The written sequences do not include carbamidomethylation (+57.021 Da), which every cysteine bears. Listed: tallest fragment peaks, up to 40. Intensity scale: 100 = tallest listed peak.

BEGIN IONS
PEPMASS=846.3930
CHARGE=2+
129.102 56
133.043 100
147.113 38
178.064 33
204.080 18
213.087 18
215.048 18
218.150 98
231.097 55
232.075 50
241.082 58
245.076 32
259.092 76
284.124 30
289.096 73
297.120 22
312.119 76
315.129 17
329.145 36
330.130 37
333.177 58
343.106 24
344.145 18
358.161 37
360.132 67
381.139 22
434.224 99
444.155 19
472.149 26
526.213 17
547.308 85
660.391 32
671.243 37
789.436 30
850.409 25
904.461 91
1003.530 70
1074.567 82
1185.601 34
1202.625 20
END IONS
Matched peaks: imm. C(cam) = 133.043 | y4 = 434.224 | y2 = 218.150 | y8 = 904.461 | y5 = 547.308 | y10 = 1074.567 | b2 = 259.092 | b3-H2O = 312.119 | CQ internal = 289.096 | y9 = 1003.530 | ACQ internal = 360.132 | b2-H2O = 241.082 | y3 = 333.177 | y1-H2O = 129.102 | a2 = 231.097 | AC internal = 232.075 | y1 = 147.113 | DEI internal = 358.161 | b6-H2O = 671.243 | b3 = 330.130 | y11-NH3 = 1185.601 | y6 = 660.391 | DE internal = 245.076 | y7 = 789.436 | b4-H2O = 472.149 | y11 = 1202.625 | VDE internal = 344.145 | AC-CO internal = 204.080
Peptide call: EEACQAVDEILTDAK (99%)
Modifications: only the fixed ones | Formula: C69H114N18O29S | Monoisotopic mass: 1690.7720 Da | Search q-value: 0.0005 | Residues whose order the peaks leave open: none

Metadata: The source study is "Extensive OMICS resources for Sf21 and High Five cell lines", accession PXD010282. Species in the dataset: Spodoptera frugiperda and Trichoplusia ni. Recorded for this sample: strain: Sf21; material: cells; extract: tryptic peptides, high pH reversed-phase prefractionated; method: MaxQuant Andromeda peak list, HCD FTMS. Cleaved with trypsin. The peak lists were processed by MaxQuant, which moves fragments of known charge to their 1+ m/z.